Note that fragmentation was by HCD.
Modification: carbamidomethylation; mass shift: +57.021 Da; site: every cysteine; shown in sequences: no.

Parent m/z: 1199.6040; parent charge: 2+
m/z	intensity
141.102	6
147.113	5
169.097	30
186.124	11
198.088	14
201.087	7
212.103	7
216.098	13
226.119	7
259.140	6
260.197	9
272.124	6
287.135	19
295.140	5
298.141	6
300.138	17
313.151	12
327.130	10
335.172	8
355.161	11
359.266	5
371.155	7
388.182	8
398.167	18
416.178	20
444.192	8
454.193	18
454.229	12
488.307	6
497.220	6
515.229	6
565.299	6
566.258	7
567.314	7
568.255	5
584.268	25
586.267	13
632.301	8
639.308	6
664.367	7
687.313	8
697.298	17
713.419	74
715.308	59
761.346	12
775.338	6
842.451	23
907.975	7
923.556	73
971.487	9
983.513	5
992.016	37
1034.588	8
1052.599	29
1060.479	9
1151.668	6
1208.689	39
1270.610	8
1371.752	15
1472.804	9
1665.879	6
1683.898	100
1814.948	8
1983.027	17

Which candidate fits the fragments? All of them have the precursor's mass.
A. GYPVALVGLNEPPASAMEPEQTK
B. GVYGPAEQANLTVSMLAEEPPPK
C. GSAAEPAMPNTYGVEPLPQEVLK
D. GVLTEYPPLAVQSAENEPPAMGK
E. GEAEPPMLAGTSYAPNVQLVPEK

C, that is, GSAAEPAMPNTYGVEPLPQEVLK.

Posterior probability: 99%
Fragment assignments: y15+ at 1683.898, y6+ at 713.419, y8+ at 923.556, b8+ at 715.308, y11+ at 1208.689, y18++ at 992.016, internal PA at 169.097, y9+ at 1052.599, b7+ at 584.268, y15++ at 842.451, b5+ at 416.178, b4+ at 287.135, b5-H2O+ at 398.167, y18+ at 1983.027, internal PAM at 300.138, b8-H2O+ at 697.298, y12+ at 1371.752, b3-H2O+ at 198.088, b3+ at 216.098, internal PQEV at 454.229, internal PNT at 313.151, internal PQE at 355.161, y13+ at 1472.804, y2+ at 260.197, internal PNTYGV at 632.301, y9-H2O+ at 1034.588, a8+ at 687.313, internal MPNT at 444.192, y16+ at 1814.948, a5+ at 388.182, internal AE at 201.087, y16++ at 907.975, internal PLPQEV at 664.367, b7-H2O+ at 566.258, internal PQ at 226.119, internal PQEVL at 567.314, internal PN at 212.103, y15-H2O+ at 1665.879, internal AAE at 272.124, y10+ at 1151.668, internal PLPQE at 565.299, a4+ at 259.140, internal PA-CO at 141.102, internal AEP at 298.141, y4+ at 488.307, y18-NH3++ at 983.513, y1+ at 147.113, y3+ at 359.266, internal PNT-H2O at 295.140